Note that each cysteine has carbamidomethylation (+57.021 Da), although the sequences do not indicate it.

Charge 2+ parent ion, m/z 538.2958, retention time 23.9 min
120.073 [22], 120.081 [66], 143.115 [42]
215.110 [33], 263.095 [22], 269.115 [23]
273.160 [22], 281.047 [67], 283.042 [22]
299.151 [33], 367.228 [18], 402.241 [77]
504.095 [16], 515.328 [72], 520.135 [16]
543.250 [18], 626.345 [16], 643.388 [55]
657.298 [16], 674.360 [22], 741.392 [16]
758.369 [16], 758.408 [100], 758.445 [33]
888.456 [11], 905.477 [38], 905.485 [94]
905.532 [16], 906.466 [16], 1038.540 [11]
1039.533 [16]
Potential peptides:
#1 GLFDQLGLGR (0.99)
Formula: C48H78N14O14
Theoretical neutral mass: 1074.5822 Da
Precursor error: -4.8 ppm
Neutral mass: 1074.577 Da
Stretches of unproven order: G1-L2, G7-R10
Fragment annotation: imm(F) (120.08); y2-17 (215.11); y4 (402.24); y5 (515.33); b5-18 (543.25); y6 (643.39); b6 (674.36); y7-17 (741.39); y7 (758.41); y8-17 (888.46); y8 (905.49)

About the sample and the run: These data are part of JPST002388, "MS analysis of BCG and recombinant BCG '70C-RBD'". Sample conditions: organism: Mycobacterium bovis BCG; medium: Sauton medium; extract: SDS-PAGE gel band, in-gel trypsin digest. The proteins had been digested by trypsin. The spectra were recorded on TripleTOF 5600.